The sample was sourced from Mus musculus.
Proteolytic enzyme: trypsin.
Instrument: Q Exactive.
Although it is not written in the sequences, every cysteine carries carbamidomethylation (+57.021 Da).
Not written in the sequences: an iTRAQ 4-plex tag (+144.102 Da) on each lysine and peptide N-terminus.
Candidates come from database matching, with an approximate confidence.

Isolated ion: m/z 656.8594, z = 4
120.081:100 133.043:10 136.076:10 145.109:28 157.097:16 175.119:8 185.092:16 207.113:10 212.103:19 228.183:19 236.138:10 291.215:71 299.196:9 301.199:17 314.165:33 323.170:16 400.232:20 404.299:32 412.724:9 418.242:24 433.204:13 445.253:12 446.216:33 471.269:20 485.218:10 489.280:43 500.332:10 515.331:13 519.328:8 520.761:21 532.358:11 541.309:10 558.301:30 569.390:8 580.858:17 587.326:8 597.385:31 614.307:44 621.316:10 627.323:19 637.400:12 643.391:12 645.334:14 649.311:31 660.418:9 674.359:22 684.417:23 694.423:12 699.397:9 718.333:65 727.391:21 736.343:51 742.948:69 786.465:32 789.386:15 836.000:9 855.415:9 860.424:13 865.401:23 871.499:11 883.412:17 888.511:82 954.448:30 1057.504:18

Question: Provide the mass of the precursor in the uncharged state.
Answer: Multiplying (m/z − 1.00728) by 4 gives a neutral mass of 2623.408 Da.

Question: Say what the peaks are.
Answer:
ion	m/z
y1	291.22
y2	404.30
y3	532.36
y4	660.42
y6	888.51
y7^2	580.86
y8^2	637.40
y9^2	694.42
y10^2	742.95
y11^2	786.47
y12^2	836.00
b3	418.24
b4	489.28
b5	649.31
b6	736.34
b7	883.41
b8	954.45
y3-NH3	515.33
y4-NH3	643.39
b3-H2O	400.23
b4-H2O	471.27
b6-H2O	718.33
b7-H2O	865.40
a5	621.32
a7	855.42
int(SP-CO)	157.10
int(SP)	185.09
int(PN)	212.10
int(PMQQ)	485.22
int(NLK)	500.33
int(PNLK)	597.39
immonium F	120.08
immonium C(cam)	133.04
whole tag	145.11

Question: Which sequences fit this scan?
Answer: ATTACSFAVSPNLKPMQQIK
Chance of being right: 99%